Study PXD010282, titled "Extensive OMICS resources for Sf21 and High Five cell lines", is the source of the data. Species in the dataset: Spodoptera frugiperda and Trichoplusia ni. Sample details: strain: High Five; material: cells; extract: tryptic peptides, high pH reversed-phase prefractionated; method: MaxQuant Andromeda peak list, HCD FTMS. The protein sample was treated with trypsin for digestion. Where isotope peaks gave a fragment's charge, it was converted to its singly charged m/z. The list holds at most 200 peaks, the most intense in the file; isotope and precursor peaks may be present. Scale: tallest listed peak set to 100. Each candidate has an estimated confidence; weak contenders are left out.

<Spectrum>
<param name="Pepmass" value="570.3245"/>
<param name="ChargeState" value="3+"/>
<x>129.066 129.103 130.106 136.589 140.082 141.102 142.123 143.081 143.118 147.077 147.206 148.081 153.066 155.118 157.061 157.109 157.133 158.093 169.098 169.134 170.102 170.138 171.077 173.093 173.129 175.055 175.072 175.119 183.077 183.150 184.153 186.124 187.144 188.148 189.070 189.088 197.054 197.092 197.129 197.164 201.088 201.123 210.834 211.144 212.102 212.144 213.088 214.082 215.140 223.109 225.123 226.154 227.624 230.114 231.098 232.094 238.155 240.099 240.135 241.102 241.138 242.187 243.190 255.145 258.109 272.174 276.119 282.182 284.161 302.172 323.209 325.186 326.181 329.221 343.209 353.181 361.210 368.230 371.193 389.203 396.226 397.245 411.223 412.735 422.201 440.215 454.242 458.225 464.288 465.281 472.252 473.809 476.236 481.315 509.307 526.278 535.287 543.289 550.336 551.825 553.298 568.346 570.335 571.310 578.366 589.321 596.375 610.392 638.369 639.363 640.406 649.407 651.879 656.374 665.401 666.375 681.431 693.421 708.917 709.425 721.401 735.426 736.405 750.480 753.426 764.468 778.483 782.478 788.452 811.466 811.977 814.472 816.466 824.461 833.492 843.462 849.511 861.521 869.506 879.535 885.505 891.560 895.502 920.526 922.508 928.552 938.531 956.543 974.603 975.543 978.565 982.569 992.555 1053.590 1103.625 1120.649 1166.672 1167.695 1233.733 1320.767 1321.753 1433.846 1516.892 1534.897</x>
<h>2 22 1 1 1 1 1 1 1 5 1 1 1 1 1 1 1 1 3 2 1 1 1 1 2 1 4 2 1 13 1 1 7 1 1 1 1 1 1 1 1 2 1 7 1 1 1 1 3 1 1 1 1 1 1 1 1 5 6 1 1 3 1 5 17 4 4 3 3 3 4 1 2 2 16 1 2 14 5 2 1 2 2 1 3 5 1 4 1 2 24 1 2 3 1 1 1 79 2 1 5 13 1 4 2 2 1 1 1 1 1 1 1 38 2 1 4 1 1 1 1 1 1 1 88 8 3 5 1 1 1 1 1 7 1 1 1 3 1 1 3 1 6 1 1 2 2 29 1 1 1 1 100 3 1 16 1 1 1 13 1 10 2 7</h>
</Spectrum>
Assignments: 136.589 = y2++, 141.102 = internal-PA-CO, 143.081 = internal-AA, 147.077 = a2, 148.081 = a2 M+1, 157.061 = b2-H2O, 157.109 = y1-H2O, 158.093 = y1-NH3, 169.098 = internal-PA, 170.102 = internal-PA M+1, 171.077 = internal-ST-H2O, 173.093 = internal-AE-CO, 173.129 = internal-IS-CO, 175.072 = b2, 175.119 = y1, 183.077 = internal-AE-H2O, 183.150 = internal-PL-CO, 184.153 = internal-PL-CO M+1, 187.144 = internal-TI-CO, 188.148 = internal-TI-CO M+1, 189.088 = internal-ST, 197.129 = internal-TI-H2O, 201.088 = internal-AE, 201.123 = internal-IS, 211.144 = internal-PL, 215.140 = internal-TI, 226.154 = internal-KP, 227.624 = y4-H2O++, 240.135 = internal-PAA, 241.138 = internal-PAA M+1, 242.187 = internal-LK, 243.190 = internal-LK M+1, 255.145 = y2-NH3, 258.109 = b3-H2O, 272.174 = y2, 276.119 = b3, 282.182 = internal-APL, 284.161 = internal-STI-H2O, 302.172 = internal-STI, 326.181 = y3-NH3, 329.221 = internal-SLK, 343.209 = y3, 361.210 = a4, 368.230 = internal-KPAA, 371.193 = b4-H2O, 389.203 = b4, 411.223 = internal-PLAE, 412.735 = y8++, 454.242 = y4-H2O, 458.225 = b5-H2O, 472.252 = y4, 476.236 = b5, 543.289 = y5, 551.825 = y11-H2O++, 589.321 = b6, 651.879 = y13-H2O++, 656.374 = y6, 708.917 = y14-NH3++, 736.405 = y7-NH3, 753.426 = y7, 811.466 = y16++, 814.472 = b8, 824.461 = y8, 885.505 = b9, 895.502 = y9, 928.552 = a10, 938.531 = b10-H2O, 956.543 = b10, 992.555 = y10, 1053.590 = b11, 1103.625 = y11-NH3, 1120.649 = y11, 1166.672 = b12, 1233.733 = y12, 1320.767 = y13, 1433.846 = y14, 1516.892 = y15-H2O, 1534.897 = y15
Best hit: SSTISLKPAAPLAEAPR
Estimated confidence: very high, 99%
Modified residues: none
Share of listed intensity explained: 82%
Observed mass: 1707.952 Da
Order not fixed by the main ion series: none